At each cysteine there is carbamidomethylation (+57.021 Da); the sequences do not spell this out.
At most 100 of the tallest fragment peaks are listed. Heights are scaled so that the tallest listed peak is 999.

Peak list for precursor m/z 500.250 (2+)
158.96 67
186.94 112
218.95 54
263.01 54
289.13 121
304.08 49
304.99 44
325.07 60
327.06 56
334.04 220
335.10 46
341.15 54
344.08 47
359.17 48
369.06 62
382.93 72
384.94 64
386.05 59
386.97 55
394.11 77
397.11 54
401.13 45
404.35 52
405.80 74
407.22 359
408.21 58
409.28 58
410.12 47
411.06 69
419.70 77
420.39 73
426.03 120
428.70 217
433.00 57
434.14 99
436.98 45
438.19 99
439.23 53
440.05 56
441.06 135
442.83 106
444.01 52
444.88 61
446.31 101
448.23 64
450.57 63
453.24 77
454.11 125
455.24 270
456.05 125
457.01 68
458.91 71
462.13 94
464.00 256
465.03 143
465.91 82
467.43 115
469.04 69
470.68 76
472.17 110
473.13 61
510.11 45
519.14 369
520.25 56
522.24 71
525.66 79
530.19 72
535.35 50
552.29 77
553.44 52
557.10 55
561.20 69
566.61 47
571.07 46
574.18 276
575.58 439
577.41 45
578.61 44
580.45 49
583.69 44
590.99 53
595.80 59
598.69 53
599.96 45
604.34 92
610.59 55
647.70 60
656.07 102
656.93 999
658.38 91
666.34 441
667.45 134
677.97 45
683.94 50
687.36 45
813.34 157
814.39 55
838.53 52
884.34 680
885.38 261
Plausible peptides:
1) ADM[Oxidation]KKFFP, probability 55%
2) DAFFAKGFP, probability 30%
Another sequence also explains some of the peaks.
Explained peaks under the best match:
a2: 158.96
b2: 186.94
y2: 263.01
b3: 334.04
y6^2: 407.22
y3: 410.12
b7^2: 442.83
b4: 462.13
y5: 666.34
y5 isotope: 667.45
y6: 813.34
y6 isotope: 814.39
b7: 884.34
b7 isotope: 885.38

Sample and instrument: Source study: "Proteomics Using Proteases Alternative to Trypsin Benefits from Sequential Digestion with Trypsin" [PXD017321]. Sample from Schizosaccharomyces pombe OY26. Conditions of this sample: strain: oy26; material: whole cell lysate; extract: in-gel digest with AspN. Proteolysis was carried out with Asp-N. Mass spectrometer: LTQ Orbitrap Elite. Fragmentation method: CID. Fragment tolerance: 0.5 m/z.